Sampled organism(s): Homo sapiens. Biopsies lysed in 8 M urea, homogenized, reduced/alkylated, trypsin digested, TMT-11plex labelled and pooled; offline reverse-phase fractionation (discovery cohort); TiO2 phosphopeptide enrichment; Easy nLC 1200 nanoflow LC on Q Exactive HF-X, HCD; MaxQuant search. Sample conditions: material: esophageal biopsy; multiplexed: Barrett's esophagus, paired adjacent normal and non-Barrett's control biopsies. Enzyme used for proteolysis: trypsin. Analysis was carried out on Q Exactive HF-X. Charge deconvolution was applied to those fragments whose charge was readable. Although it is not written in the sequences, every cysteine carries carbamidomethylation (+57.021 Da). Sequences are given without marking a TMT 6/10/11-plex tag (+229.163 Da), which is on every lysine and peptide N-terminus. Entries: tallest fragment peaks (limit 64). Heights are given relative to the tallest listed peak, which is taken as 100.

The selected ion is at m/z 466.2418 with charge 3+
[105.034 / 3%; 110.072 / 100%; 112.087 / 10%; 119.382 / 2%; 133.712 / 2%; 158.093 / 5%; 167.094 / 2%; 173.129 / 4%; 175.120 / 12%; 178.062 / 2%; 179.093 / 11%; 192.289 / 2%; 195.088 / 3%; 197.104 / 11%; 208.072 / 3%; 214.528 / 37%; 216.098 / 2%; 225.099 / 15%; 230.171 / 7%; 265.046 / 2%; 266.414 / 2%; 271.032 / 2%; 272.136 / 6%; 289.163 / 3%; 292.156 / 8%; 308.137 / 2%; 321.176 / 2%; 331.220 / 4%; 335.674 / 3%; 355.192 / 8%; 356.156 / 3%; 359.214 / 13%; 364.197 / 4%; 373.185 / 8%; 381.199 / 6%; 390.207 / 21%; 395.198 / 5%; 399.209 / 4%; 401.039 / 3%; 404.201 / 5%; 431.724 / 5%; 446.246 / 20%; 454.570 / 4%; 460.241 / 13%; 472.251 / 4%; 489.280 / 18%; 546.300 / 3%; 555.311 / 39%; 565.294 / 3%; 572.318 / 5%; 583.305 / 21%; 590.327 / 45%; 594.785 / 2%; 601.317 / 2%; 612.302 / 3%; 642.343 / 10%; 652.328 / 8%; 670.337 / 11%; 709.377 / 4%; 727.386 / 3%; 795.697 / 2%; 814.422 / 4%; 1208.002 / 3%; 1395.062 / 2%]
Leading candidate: ESHSHTVTNR (prob. 99%)
Modified residues: only the fixed ones
Chemical formula: C54[13C]4H94N19[15N]O20
Calculated monoisotopic mass: 1395.7058 Da
Error: -1.6 ppm
Intensity explained: 79%
Cleavages seen: 9 of 9
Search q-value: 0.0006
Taxon: Homo sapiens
Observed mass: 1395.704 Da
Order taken from the database: none
Fragment assignments: y1+ (175.120), y2+ (289.163), y3+ (390.207), y4+ (489.280), y5+ (590.327), y6+ (727.386), y6++ (364.197), y7+ (814.422), b1+ (359.214), b2+ (446.246), b3+ (583.305), b3++ (292.156), b4+ (670.337), b4++ (335.674), b5++ (404.201), y1-NH3+ (158.093), y2-NH3+ (272.136), y3-NH3+ (373.185), y4-NH3+ (472.251), y5-H2O+ (572.318), y6-H2O+ (709.377), y6-H2O++ (355.192), b3-H2O+ (565.294), b4-H2O+ (652.328), b5-H2O++ (395.198), a1+ (331.220), a3+ (555.311), a4+ (642.343), prec-H2O+++ (460.241), int. SH-CO (197.104), int. TN (216.098), int. SH (225.099), imm H (110.072), imm R-NH3 (112.087), cleaved tag (230.171)